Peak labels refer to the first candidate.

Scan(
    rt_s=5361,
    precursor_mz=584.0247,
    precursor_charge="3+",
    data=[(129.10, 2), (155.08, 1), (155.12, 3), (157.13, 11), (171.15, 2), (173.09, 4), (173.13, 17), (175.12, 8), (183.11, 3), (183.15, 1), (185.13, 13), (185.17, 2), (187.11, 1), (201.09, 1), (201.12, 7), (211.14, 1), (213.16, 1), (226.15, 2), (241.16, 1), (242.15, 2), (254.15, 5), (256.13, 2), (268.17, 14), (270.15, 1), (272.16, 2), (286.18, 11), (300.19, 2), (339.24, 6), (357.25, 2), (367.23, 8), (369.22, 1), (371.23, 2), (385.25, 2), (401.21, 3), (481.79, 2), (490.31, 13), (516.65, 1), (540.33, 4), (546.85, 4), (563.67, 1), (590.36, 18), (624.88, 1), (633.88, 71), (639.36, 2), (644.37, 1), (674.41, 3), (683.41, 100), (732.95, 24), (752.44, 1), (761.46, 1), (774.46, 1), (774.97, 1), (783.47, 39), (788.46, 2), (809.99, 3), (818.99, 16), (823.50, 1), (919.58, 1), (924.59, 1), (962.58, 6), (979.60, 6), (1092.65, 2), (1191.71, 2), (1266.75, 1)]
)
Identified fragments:
y1 +R 175.12
y3 +PE 401.21
y8 979.60
y8++ 490.31
y9++ +L 546.85
y10++ +S 590.36
y11 +S 1266.75
y11++ 633.88
y12++ +V 683.41
y13++ +V 732.95
y14++ +T 783.47
y15++ +A 818.99
b2 +IA 185.13
b3 +T 286.18
b4 +V 385.25
y5-NH3 639.36
y6-NH3 752.44
y8-NH3 962.58
y8-NH3++ 481.79
y11-H2O++ 624.88
y12-H2O++ 674.41
y14-H2O++ 774.46
y14-NH3++ 774.97
y15-H2O++ 809.99
b3-H2O 268.17
b4-H2O 367.23
a2 157.13
a4 357.25
int(AT-H2O) 155.08
int(AT) 173.09
int(TV-CO) 173.13
int(TV-H2O) 183.11
int(LP-CO) 183.15
int(LV-CO) 185.17
int(VS) 187.11
int(TV) 201.12
int(LP) 211.14
int(LV) 213.16
int(ATV-H2O) 254.15
int(ATV) 272.16
int(TVV) 300.19
int(ATVV) 371.23
Putative peptide: IATVVSSLPLLVRPER
Probability: 99%
Formula: C79H140N22O22; Calculated mass: 1749.0513 Da; Error: +0.6 ppm; Explained intensity: 91%; Backbone bonds with an ion: 10 of 15; Residues the ladder does not order: P9-R13, P14-E15

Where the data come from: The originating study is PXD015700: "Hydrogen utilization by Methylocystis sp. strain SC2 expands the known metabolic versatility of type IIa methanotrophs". Organism: Methylocystis hydrogenophila. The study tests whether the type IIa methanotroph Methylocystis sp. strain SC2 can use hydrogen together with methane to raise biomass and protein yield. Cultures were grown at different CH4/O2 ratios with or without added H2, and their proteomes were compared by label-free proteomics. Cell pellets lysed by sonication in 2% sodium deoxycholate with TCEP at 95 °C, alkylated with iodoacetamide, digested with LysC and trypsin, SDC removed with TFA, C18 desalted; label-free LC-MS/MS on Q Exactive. The sample: strain: SC2; material: cells. Protease: trypsin. Instrument of acquisition: Q Exactive.